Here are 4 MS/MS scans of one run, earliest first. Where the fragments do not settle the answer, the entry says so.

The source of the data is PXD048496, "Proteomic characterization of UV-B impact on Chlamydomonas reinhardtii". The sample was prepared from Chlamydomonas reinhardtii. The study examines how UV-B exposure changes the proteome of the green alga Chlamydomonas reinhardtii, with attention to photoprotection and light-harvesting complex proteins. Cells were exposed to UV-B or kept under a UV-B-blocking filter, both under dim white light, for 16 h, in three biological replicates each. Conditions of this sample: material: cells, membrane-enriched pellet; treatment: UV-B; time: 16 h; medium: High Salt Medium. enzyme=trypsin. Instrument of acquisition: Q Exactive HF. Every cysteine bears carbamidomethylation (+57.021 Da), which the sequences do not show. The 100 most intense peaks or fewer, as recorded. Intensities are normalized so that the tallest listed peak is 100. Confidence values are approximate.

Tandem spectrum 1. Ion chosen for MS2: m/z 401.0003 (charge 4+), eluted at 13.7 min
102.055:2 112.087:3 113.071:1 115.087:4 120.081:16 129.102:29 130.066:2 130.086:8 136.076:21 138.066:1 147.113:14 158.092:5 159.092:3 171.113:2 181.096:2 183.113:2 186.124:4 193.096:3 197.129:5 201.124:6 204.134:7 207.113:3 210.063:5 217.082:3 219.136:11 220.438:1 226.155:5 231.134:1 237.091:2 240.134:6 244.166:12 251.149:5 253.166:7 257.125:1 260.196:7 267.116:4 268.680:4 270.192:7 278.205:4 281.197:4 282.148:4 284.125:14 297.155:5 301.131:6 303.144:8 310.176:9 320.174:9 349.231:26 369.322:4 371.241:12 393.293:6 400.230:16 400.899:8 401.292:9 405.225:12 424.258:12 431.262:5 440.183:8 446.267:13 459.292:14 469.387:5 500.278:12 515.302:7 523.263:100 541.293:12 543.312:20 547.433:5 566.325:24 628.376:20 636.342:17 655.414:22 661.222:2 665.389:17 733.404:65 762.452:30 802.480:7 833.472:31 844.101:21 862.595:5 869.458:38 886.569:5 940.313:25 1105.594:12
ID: APSGPKPVVIPVSKPK, strong, 90%
Peak annotations: 129.10: y1-18; 130.09: y1-17; 147.11: y1; 226.16: y2-18; 244.17: y2; 459.29: y4; 655.41: y6

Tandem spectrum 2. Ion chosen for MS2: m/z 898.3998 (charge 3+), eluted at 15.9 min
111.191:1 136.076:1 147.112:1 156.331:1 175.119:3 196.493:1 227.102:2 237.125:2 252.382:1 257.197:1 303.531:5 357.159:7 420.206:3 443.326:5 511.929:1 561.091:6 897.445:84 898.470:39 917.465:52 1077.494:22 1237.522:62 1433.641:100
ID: not identified

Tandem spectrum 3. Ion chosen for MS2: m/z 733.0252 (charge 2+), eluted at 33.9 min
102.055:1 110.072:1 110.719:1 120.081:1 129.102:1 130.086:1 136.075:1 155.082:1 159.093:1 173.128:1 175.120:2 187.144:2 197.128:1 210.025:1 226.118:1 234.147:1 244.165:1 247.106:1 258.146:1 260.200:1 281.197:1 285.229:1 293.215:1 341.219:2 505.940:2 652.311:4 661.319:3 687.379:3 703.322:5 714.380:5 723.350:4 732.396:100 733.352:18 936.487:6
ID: no confident match

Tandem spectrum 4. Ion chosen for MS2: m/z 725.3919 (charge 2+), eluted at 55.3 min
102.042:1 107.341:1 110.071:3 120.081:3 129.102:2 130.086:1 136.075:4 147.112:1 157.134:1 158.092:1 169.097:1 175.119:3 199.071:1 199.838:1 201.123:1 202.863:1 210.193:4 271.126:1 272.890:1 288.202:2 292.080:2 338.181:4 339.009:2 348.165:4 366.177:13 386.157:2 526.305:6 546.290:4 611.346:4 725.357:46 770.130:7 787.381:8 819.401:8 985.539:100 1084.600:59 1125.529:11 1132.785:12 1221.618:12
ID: no confident match